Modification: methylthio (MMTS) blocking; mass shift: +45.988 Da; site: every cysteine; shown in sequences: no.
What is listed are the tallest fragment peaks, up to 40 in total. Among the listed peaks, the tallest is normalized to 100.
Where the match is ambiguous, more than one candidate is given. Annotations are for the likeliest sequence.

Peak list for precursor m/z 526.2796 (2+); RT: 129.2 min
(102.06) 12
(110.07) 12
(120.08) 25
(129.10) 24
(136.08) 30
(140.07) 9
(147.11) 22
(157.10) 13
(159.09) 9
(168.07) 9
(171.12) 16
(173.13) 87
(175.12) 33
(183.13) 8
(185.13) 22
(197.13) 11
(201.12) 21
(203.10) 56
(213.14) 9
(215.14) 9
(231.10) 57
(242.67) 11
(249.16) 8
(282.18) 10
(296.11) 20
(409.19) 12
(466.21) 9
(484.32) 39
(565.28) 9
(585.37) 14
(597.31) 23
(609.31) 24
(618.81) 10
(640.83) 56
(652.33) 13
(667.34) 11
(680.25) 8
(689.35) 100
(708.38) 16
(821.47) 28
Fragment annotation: {"y1": 147.11, "y2": 296.11, "y3": 409.19, "y5": 609.31, "y6": 708.38, "y7": 821.47, "b2": 231.10, "a2": 203.10, "immonium E": 102.06}
Sequence: TELVSLLCK - secure
Modifications: only the fixed ones
Calculated monoisotopic mass: 1050.5453 Da
Error: -0.7 ppm
Precursor neutral mass: 1050.545 Da

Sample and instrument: organism=Gallus gallus. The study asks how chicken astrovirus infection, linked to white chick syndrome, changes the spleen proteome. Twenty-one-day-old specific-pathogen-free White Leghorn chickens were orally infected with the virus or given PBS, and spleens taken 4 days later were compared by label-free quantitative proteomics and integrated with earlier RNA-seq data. Sample details: strain: specific-pathogen-free White Leghorn; material: spleen; time: 4 days post-infection. The protein sample was treated with trypsin for digestion. Instrument of acquisition: Q Exactive.